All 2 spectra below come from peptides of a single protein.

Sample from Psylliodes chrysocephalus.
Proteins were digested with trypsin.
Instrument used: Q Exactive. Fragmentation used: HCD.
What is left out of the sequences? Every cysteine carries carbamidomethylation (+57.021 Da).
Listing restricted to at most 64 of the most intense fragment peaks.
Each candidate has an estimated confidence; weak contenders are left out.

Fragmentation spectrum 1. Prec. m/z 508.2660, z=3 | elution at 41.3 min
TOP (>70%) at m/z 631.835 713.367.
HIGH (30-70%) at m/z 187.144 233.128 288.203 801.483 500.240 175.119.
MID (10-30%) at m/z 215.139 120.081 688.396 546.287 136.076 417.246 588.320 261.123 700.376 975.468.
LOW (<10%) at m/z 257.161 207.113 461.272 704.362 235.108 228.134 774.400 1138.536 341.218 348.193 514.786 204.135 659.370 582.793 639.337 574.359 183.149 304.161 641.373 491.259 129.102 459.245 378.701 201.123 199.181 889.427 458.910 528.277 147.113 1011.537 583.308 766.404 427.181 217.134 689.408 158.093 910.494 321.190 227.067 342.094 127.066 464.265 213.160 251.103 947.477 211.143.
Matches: {"PYSFTARPWEIR": "99%"}
Annotated peaks: 120.081 imm F; 136.076 imm Y; 158.093 y1-NH3; 175.119 y1; 207.113 int(SF-CO); 233.128 a2; 235.108 int(SF); 251.103 int(YS); 261.123 b2; 288.203 y2; 417.246 y3; 464.265 y7^2; 514.786 y8^2; 588.320 y9^2; 631.835 y10^2; 700.376 y5; 704.362 y11-H2O^2; 713.367 y11^2; 910.494 y7-NH3; 1011.537 y8-NH3

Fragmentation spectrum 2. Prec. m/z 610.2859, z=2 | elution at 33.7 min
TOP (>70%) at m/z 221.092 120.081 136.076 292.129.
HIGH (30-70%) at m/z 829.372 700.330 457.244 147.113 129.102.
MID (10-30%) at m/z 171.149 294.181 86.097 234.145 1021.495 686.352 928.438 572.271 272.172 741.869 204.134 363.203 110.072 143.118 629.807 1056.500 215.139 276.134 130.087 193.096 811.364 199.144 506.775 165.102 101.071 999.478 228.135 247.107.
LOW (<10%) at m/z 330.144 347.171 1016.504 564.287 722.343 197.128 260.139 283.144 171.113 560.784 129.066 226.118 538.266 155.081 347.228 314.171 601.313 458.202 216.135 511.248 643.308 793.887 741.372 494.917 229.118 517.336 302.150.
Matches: {"YGAVEGAN[Deamidated]YFK": "99%"}
Annotated peaks: 101.071 int(GA-CO); 120.081 imm F; 129.066 int(GA); 129.102 y1-H2O; 130.087 y1-NH3; 136.076 imm Y; 143.118 int(AV-CO); 147.113 y1; 171.113 int(AV); 193.096 a2; 221.092 b2; 228.135 int(GAV); 229.118 int(VE); 292.129 b3; 294.181 y2; 457.244 y3; 572.271 y4; 643.308 y5; 700.330 y6; 811.364 y7-H2O; 829.372 y7; 928.438 y8; 999.478 y9; 1056.500 y10

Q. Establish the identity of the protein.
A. NADH-ubiquinone oxidoreductase 75 kDa subunit, mitochondrial (PSYICH_LOCUS8781, A0A9P0D0V9).

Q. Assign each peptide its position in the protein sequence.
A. PYSFTARPWEIR (244-255), YGAVEGANYFK (661-671).

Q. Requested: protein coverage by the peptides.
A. Coverage: 23 of 729 residues, 3%.